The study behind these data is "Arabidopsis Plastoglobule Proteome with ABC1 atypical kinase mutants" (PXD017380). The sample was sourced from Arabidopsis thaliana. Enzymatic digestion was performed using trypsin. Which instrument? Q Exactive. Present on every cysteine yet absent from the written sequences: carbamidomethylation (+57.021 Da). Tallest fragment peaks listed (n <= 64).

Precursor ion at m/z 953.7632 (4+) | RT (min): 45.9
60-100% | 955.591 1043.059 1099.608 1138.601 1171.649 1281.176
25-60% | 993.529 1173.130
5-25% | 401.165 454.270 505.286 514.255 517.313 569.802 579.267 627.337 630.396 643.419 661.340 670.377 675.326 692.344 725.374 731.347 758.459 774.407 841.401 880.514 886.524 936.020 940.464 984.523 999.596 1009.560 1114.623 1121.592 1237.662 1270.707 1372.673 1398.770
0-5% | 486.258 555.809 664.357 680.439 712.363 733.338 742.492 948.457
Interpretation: VVVKDEPLEEISEFLVDNDDVLDKESIVSALKPK
Confidence: high
PTMs: none
Elemental formula: C170H279N39O59
Bonds covered: 13 of 33
Precursor neutral mass: 3811.024 Da
Labelled peaks: {"486.258": "int(LDKE)", "505.286": "b9++", "569.802": "b10++", "643.419": "y6", "661.340": "b12-NH3++", "670.377": "b6", "725.374": "b13-H2O++", "742.492": "y7", "880.514": "b8", "936.020": "y17++", "984.523": "y18-H2O++", "993.529": "y18++", "1009.560": "b9", "1043.059": "y19++", "1099.608": "y20++", "1121.592": "b10-NH3", "1138.601": "b10", "1173.130": "y21++", "1237.662": "y22++", "1281.176": "y23++"}
Probable co-eluting peptide: AAEEIIFGDSEVTTGAVGDLQQITGLAR [z=3] - b4 401.165, b5 514.255, y5 517.313, b6 627.337, y6 630.396, y7 758.459, b7 774.407, y9 999.596, y10 1114.623, y11 1171.649, y14 1398.770